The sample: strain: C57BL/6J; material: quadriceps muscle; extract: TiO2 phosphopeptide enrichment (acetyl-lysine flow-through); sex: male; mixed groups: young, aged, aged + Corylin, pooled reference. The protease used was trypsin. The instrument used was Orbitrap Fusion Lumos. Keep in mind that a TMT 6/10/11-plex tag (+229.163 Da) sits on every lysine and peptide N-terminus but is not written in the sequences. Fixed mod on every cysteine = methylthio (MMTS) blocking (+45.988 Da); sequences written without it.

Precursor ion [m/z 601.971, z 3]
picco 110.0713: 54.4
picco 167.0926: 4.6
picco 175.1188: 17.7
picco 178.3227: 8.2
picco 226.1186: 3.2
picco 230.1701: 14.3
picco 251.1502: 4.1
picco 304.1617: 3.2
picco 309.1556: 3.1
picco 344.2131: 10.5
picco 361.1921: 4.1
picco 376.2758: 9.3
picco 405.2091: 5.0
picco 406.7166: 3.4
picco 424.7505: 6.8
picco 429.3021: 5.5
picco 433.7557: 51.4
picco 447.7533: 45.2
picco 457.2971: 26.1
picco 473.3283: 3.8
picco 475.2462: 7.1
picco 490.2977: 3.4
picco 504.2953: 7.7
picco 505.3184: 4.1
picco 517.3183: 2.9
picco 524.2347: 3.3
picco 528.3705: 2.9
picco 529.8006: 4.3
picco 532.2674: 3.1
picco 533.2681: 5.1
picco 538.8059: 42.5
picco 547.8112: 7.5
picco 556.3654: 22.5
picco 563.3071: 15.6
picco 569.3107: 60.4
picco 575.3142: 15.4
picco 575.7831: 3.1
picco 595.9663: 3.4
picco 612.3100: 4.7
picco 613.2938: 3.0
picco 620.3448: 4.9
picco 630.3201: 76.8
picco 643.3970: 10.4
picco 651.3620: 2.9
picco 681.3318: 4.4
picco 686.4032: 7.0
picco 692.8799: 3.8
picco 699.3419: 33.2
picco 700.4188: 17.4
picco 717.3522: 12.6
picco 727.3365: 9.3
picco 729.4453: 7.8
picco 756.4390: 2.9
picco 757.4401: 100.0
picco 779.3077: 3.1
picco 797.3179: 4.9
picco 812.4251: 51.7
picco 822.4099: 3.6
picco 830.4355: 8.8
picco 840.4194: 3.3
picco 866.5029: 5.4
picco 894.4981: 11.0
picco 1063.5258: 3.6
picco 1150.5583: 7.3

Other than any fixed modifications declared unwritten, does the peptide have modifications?
Yes, the following: phosphorylation on S9.

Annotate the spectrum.
y1 +R (175.1188), y2 +E (304.1617), y3 +T (405.2091), y4 +Q (533.2681), y5 +P (630.3201), y6 +S[Phospho] (797.3179), y8++ +HL (524.2347), b1 +N (344.2131), b2 +L (457.2971), b3 +V (556.3654), b4 +S (643.3970), b5 +G (700.4188), b6 +G (757.4401), b7 +H (894.4981), b7++ (447.7533), b8++ +L (504.2953), y5-H2O (612.3100), y5-NH3 (613.2938), y6-H3PO4 (699.3419), y6-H2O (779.3077), y7-H3PO4 (812.4251), y7-H3PO4++ (406.7166), y8-H3PO4++ (475.2462), y10-H3PO4 (1063.5258), y10-H3PO4++ (532.2674), y11-H3PO4 (1150.5583), y11-H3PO4++ (575.7831), b9-H3PO4++ (538.8059), b11-H3PO4++ (651.3620), a2 (429.3021), a3 (528.3705), a6 (729.4453), a7 (866.5029), precursor-H3PO4+++ (569.3107), precursor-H2O+++ (595.9663), int. PQ (226.1186), int. HL (251.1502), imm(H) (110.0713), tag ion (230.1701)

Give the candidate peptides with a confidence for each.
NLVSGGHLS[Phospho]PQTER - very strong

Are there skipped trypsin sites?
None.

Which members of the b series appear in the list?
b1, b2, b3, b4, b5, b6, b7 and b8.

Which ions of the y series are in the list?
y1, y2, y3, y4, y5, y6 and y8.